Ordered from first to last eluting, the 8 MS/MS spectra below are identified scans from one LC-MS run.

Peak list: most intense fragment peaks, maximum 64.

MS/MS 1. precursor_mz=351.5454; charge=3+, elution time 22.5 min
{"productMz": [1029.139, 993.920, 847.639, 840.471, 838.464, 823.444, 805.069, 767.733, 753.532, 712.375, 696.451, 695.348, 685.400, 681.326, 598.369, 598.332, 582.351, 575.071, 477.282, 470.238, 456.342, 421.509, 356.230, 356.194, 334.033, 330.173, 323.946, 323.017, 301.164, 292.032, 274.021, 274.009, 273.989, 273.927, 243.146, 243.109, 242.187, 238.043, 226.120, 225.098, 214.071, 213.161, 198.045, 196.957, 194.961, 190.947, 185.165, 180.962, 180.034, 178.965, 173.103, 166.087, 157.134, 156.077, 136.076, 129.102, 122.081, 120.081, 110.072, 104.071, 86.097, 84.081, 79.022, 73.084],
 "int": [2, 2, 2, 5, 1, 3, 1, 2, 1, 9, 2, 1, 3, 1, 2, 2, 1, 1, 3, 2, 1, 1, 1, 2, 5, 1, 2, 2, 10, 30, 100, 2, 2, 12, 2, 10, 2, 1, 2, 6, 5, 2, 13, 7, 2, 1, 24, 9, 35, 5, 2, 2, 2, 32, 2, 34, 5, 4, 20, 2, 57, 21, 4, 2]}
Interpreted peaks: 84.08: imm(K-NH3) | 86.10: imm(L/I) | 110.07: imm(H) | 156.08: y1 | 185.17: a2 | 213.16: b2 | 225.10: y2-H2O | 243.11: y2 | 356.19: y3 | 356.23: internal-IKN | 470.24: y4 | 477.28: y8 2+ | 598.33: y5 | 695.35: y6-NH3 | 712.38: y6 | 823.44: y7-NH3 | 840.47: y7
Matches:
- VIKNKNISH, 0.99
Modifications: none
Chemical formula: C46H81N15O13
Species: Homo sapiens

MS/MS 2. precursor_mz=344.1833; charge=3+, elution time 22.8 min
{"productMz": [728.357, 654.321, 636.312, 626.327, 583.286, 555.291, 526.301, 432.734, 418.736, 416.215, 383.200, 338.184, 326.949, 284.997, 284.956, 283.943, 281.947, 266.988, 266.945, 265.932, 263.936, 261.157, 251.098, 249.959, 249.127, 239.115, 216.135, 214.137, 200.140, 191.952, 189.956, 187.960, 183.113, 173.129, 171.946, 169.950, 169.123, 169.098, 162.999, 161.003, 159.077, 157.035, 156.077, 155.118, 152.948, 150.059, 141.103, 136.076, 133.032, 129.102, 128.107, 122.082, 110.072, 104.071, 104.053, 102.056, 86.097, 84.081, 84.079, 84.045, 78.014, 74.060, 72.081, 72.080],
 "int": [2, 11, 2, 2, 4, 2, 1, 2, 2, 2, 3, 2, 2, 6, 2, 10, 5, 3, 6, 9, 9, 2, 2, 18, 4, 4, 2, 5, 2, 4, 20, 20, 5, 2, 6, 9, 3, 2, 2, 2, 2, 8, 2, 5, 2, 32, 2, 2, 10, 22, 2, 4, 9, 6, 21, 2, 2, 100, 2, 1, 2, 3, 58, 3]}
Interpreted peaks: 72.08: imm(V) | 74.06: imm(T) | 84.05: imm(E-H2O) | 84.08: imm(K-NH3) | 102.06: imm(E) | 104.05: imm(M) | 110.07: imm(H) | 150.06: y1 | 183.11: b2-NH3 | 200.14: b2 | 249.13: y2 | 338.18: precursor-H2O 3+ | 383.20: b7-NH3 2+ | 416.22: internal-ASKE | 432.73: b8-NH3 2+ | 526.30: b5-H2O
Matches:
- KASKETHVM, 0.90
Modifications: none
Chemical formula: C43H75N13O14S
Species: Homo sapiens

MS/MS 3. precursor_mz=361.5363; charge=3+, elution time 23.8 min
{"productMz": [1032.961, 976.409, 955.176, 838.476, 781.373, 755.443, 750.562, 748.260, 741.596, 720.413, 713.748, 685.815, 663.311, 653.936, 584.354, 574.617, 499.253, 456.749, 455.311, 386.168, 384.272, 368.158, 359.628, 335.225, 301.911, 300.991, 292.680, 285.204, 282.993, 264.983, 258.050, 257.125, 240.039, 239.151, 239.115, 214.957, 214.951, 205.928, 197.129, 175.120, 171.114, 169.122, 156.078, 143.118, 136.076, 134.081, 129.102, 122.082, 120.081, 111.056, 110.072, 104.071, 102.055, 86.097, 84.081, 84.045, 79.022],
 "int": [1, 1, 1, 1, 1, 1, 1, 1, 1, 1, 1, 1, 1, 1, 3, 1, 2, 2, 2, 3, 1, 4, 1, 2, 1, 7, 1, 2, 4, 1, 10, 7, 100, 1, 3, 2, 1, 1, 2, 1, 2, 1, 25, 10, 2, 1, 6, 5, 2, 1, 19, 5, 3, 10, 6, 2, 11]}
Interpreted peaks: 84.05: imm(E-H2O) | 84.08: imm(K-NH3) | 86.10: imm(L/I) | 102.06: imm(E) | 110.07: imm(H) | 143.12: a2 | 156.08: y1 | 171.11: b2 | 239.12: y2-H2O | 257.13: y2 | 292.68: b5 2+ | 368.16: y3-H2O | 384.27: internal-VRK | 386.17: y3 | 455.31: b4 | 456.75: y7 2+ | 499.25: y4 | 584.35: b5
Matches:
- AVRKEIETH, 0.99
Modifications: none
Chemical formula: C46H79N15O15
Species: Homo sapiens

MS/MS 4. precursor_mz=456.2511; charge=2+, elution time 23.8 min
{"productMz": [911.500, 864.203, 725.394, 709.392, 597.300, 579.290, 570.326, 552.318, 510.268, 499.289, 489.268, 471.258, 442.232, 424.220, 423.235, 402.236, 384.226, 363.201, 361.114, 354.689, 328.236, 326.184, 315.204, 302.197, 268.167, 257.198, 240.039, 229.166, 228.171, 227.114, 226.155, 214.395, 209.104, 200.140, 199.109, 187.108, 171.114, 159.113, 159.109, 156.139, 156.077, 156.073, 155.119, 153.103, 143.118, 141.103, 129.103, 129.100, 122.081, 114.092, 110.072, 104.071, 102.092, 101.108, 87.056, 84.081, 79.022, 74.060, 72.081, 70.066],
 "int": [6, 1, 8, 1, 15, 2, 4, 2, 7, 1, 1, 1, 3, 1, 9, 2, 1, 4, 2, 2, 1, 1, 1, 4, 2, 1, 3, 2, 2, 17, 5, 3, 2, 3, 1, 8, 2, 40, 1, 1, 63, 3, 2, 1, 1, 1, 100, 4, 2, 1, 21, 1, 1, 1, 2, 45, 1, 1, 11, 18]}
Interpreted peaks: 70.07: imm(P) | 72.08: imm(V) | 84.08: imm(K-NH3) | 101.11: imm(K) | 110.07: imm(H) | 143.12: internal-VA-CO | 156.08: y1 | 159.11: a2 | 171.11: internal-VA | 187.11: b2 | 209.10: y2-H2O | 227.11: y2 | 228.17: internal-VK | 268.17: internal-PVA | 315.20: b3 | 326.18: y3 | 354.69: y7-NH3 2+ | 363.20: y7 2+ | 384.23: b4-H2O | 402.24: b4 | 423.24: y4 | 471.26: b5-H2O | 489.27: b5 | 510.27: y5 | 579.29: y6-H2O | 597.30: y6 | 725.39: y7 | 911.50: precursor
Matches:
- SVKSSPVAH, 0.99
Modifications: none
Chemical formula: C39H66N12O13
Species: Homo sapiens

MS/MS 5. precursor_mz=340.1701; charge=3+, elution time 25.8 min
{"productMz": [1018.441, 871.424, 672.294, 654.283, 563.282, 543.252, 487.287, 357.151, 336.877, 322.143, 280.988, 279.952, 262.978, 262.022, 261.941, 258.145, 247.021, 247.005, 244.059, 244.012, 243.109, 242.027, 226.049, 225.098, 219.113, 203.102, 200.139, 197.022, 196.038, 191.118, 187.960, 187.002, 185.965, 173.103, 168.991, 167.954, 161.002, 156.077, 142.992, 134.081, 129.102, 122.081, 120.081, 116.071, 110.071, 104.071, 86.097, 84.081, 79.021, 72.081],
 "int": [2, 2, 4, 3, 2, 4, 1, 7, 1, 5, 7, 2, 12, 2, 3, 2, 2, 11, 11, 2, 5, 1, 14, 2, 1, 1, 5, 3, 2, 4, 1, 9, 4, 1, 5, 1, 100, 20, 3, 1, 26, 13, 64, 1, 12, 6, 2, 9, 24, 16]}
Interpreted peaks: 72.08: imm(V) | 84.08: imm(K-NH3) | 110.07: imm(H) | 120.08: imm(F) | 156.08: y1 | 191.12: a2 | 219.11: b2 | 225.10: y2-H2O | 243.11: y2 | 357.15: y3 | 543.25: y5 | 563.28: b5 | 654.28: y6-H2O | 672.29: y6 | 871.42: y8
Matches:
- FAKESVNSH, 0.99
Modifications: none
Chemical formula: C44H67N13O15
Species: Homo sapiens

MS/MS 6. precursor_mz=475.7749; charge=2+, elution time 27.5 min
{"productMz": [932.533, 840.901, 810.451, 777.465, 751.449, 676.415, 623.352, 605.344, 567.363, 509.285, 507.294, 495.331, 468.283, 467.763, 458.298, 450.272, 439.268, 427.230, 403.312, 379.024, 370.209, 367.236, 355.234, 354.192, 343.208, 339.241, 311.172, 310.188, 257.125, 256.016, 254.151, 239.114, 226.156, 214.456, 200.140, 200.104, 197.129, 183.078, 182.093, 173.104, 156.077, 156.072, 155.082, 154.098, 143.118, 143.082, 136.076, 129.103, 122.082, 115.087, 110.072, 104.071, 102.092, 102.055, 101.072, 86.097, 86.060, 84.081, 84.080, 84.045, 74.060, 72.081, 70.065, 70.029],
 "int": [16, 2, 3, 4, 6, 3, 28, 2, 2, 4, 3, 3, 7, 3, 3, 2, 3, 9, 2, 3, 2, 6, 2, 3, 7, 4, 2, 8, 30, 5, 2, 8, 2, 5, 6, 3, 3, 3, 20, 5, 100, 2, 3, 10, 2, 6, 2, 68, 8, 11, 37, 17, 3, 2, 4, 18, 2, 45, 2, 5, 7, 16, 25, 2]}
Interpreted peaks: 70.07: imm(P) | 72.08: imm(V) | 74.06: imm(T) | 84.05: imm(Q-NH3) | 84.08: imm(K-NH3) | 86.10: imm(L/I) | 101.07: a1 | 110.07: imm(H) | 156.08: y1 | 182.09: b2-H2O | 183.08: b2-NH3 | 197.13: internal-PV | 200.10: b2 | 200.14: internal-AK | 226.16: internal-KP | 239.11: y2-H2O | 254.15: b5-NH3 2+ | 257.13: y2 | 310.19: b3-H2O | 311.17: b3-NH3 | 367.24: internal-PVGI | 370.21: y3 | 427.23: y4 | 468.28: internal-PVGIT | 507.29: b5-NH3 | 605.34: y6-H2O | 623.35: y6 | 676.42: b7-H2O | 751.45: y7 | 777.47: b8-H2O
Matches:
- QAKPVGITH, 0.99
Modifications: none
Chemical formula: C42H71N13O12
Species: Homo sapiens

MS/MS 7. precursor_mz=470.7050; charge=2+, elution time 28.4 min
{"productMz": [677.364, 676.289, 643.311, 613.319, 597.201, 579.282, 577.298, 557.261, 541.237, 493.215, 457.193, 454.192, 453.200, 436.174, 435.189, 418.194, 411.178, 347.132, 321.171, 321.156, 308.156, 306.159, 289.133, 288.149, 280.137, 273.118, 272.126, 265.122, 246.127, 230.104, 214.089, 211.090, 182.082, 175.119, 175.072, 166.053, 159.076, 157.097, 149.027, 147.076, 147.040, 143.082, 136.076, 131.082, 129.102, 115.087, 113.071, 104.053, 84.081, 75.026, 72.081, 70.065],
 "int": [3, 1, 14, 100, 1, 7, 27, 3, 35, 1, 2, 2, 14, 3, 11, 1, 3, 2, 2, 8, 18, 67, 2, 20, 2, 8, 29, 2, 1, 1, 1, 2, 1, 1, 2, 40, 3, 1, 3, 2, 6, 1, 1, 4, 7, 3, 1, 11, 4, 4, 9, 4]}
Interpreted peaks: 72.08: imm(V) | 84.08: imm(K-NH3) | 104.05: imm(M) | 147.08: a2 | 166.05: y1 | 175.07: b2 | 265.12: y2 | 418.19: b4 | 676.29: b7
Matches:
- SSKDGNSVM(+15.99), 0.90
Modifications: oxidation on M9
Chemical formula: C35H61N11O17S
Species: Homo sapiens

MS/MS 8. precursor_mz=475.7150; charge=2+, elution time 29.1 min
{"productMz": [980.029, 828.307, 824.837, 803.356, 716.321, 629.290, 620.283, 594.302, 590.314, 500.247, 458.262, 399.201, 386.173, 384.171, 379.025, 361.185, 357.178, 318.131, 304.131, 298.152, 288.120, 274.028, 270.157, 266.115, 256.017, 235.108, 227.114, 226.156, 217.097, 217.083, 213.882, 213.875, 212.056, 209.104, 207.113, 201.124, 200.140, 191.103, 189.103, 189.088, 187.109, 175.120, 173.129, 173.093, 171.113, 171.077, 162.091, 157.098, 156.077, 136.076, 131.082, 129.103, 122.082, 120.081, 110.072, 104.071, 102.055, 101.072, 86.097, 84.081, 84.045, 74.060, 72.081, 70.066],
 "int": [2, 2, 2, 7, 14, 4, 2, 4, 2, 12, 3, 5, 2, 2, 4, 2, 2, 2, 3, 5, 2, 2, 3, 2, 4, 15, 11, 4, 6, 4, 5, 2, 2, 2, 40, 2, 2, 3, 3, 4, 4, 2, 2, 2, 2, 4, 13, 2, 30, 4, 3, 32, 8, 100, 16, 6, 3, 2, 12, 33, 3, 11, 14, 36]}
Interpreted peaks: 74.06: imm(T) | 84.05: imm(E-H2O) | 102.06: imm(E) | 110.07: imm(H) | 120.08: imm(F) | 156.08: y1 | 173.09: internal-TA | 189.09: internal-SE-CO | 207.11: a2 | 209.10: y2-H2O | 217.08: internal-SE | 217.10: b2-H2O | 227.11: y2 | 235.11: b2 | 298.15: y3 | 304.13: b3-H2O | 318.13: internal-SET | 399.20: y4 | 500.25: y5 | 629.29: y6 | 716.32: y7 | 803.36: y8
Matches:
- FSSETTAAH, 0.99
Modifications: none
Chemical formula: C40H59N11O16
Species: Homo sapiens

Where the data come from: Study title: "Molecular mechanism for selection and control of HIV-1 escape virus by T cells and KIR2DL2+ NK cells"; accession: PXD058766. The study's record names Homo sapiens and Human immunodeficiency virus 1. HLA class I-peptide complexes immunoprecipitated with W6/32 from infected cells, acid-eluted, RP-HPLC pre-fractionated into odd/even pools; nanoLC C18 60 min gradient, Q Exactive HF-X DDA, HCD. Sample conditions: strain: CD4.221-C*12:02; material: B lymphoblastoid cells; treatment: HIV-1 NL4-3 PolV472A infection; genotype: virus Pol V472A mutant; time: 3 days post infection; extract: HLA class I peptides (W6/32 immunoprecipitation); fraction: odd fraction pool. Digestion protocol: none (no protease).